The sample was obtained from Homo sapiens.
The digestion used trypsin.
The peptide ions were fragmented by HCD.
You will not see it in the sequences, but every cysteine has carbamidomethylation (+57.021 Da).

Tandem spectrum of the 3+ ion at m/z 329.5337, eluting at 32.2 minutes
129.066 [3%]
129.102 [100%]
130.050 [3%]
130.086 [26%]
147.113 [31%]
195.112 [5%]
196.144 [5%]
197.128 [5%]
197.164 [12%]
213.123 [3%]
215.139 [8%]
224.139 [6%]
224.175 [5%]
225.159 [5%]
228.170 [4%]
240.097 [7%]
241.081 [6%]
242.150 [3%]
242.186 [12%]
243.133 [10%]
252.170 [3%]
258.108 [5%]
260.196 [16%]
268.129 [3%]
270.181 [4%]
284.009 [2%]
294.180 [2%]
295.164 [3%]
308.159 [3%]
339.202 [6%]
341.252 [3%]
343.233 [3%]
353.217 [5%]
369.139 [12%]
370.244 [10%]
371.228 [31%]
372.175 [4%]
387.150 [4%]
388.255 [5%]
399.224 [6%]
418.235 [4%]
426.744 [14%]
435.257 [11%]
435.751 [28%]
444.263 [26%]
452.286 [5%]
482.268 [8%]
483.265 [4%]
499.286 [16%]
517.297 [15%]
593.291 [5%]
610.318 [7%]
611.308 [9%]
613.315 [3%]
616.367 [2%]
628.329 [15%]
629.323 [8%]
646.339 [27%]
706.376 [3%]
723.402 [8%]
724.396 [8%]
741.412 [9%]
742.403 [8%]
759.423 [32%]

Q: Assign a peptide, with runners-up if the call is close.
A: VKLEEQLK
Confidence: 99%
Not ruled out: none close

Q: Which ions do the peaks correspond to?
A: 129.102 (y1-18); 130.086 (y1-17); 147.113 (y1); 215.139 (int(LE-28)); 228.170 (b2); 240.097 (int(EQ-18)); 242.150 (int(QL)); 242.186 (y2-18); 243.133 (int(LE)); 258.108 (int(EQ)); 260.196 (y2); 341.252 (b3); 369.139 (int(EEQ-18)); 370.244 (y3-18); 371.228 (y3-17); 372.175 (int(LEE)); 387.150 (int(EEQ)); 388.255 (y3); 435.257 (y7-18(2+)); 435.751 (y7-17(2+)); 444.263 (y7(2+)); 452.286 (b4-18); 499.286 (y4-18); 517.297 (y4); 628.329 (y5-18); 646.339 (y5); 741.412 (y6-18); 742.403 (y6-17); 759.423 (y6)

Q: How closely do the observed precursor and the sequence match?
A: Calc. m/z 329.5342, error -1.5 ppm.

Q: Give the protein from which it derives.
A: GrpE protein homolog 1, mitochondrial (GRPEL1, Q9HAV7), residues 65 to 72.